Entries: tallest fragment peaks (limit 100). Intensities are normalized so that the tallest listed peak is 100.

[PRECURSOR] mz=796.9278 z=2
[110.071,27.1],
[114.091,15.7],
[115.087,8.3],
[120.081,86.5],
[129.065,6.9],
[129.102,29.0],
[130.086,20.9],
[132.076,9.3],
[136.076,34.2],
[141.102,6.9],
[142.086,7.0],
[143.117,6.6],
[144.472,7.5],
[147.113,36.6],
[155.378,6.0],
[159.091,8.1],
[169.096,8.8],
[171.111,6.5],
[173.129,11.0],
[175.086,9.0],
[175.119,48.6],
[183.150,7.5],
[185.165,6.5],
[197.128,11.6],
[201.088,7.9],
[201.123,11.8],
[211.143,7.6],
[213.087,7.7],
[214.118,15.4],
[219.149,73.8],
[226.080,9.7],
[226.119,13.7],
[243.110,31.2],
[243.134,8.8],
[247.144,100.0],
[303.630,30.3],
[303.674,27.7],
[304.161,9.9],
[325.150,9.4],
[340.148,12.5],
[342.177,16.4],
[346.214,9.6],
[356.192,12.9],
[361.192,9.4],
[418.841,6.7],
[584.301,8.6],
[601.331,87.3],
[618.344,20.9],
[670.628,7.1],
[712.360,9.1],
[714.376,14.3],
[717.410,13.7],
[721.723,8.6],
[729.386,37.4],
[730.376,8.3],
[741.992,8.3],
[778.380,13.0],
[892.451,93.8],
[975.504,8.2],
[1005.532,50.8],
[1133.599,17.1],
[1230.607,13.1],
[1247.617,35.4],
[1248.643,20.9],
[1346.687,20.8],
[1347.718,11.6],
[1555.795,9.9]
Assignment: VFVNQLYQPSLER (secure)
Elemental formula: C73H113N19O21
Precursor error: +3.3 ppm
Protein's organism: Homo sapiens
Stretches of unproven order: V1-F2, P9-L11
Annotation: 120.081: imm. F, 136.076: imm. Y, 173.129: int SL-CO, 175.119: y1+, 201.123: int SL, 214.118: int VN, 219.149: a2+, 226.119: int QP, 243.110: int NQ, 243.134: int LE, 247.144: b2+, 304.161: y2+, 342.177: int VNQ, 346.214: b3+, 356.192: y6-H2O++, 584.301: y5-NH3+, 601.331: y5+, 712.360: y6-NH3+, 729.386: y6+, 892.451: y7+, 975.504: b8-NH3+, 1005.532: y8+, 1133.599: y9+, 1230.607: y10-NH3+, 1247.617: y10+, 1346.687: y11+

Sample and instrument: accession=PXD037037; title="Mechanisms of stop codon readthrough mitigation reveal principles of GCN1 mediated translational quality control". Species listed for the study: Caenorhabditis elegans and Homo sapiens. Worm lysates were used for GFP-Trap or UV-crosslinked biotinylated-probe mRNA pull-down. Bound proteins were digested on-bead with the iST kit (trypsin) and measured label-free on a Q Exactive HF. Protease used: trypsin. Mass spectrometer: Q Exactive HF. Fragmentation method: HCD.